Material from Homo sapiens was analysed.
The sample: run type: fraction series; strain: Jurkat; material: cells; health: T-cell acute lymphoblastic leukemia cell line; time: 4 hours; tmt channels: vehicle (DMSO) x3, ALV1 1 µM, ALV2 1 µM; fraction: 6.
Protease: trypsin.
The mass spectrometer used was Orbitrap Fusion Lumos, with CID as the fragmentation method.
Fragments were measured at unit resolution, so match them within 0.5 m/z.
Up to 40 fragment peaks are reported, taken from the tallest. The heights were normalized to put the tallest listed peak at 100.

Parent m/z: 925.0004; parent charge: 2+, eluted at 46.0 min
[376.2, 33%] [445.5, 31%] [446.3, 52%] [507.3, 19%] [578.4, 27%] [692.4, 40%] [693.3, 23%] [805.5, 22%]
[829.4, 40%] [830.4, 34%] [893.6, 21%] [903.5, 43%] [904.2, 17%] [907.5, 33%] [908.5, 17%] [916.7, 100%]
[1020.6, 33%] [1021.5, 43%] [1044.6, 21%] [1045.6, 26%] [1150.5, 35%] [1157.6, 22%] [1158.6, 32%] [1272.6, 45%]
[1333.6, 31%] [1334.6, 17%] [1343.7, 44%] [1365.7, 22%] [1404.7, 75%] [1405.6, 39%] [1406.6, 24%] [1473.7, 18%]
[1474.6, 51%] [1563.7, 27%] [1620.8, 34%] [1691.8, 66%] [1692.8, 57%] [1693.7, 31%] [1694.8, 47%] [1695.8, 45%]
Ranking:
1. (tmt)-GPTSQESQLNAMK(tmt) (confidence 99%)
Monoisotopic mass: 1847.9817 Da
Explained intensity: 21%
Cleavages seen: 6 of 12
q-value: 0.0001
Protein match: Integrator complex subunit 12 (INTS12, Q96CB8)
Species: Homo sapiens
Observed mass: 1847.986 Da
Assignments: 376.2 (y1+) | 507.3 (y2+) | 578.4 (y3+) | 692.4 (y4+) | 693.3 (y4+ iso1) | 805.5 (y5+) | 829.4 (b6+) | 1020.6 (y7+) | 1044.6 (b8+) | 1157.6 (b9+) | 1473.7 (b12+)